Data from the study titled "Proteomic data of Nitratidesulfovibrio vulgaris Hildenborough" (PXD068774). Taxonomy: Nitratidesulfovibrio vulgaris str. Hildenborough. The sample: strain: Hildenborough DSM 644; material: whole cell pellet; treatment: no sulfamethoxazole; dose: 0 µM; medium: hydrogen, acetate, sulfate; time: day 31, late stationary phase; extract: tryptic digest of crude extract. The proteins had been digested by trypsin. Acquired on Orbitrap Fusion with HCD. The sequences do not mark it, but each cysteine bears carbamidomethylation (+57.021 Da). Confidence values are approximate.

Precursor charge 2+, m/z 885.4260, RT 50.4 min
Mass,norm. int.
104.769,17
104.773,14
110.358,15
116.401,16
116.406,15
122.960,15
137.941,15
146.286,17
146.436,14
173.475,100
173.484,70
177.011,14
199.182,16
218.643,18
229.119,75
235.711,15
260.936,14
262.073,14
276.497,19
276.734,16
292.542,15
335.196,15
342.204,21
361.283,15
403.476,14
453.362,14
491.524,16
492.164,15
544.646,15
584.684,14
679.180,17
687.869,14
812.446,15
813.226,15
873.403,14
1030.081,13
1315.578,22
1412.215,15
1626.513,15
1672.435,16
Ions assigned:
b2 229.119
y3 335.196
b3 342.204
y12 1315.578
Hits: {"VELIASDNDYDISSTK": "90%"}
Calculated monoisotopic mass: 1768.8367 Da
Error: +0.4 ppm
Source protein: Hemolysin-type calcium-binding repeat protein (DVU_1012, Q72DB7)
Protein positions: 2701-2716
Residues whose order the peaks leave open: V1-E2, A5-S13, S14-K16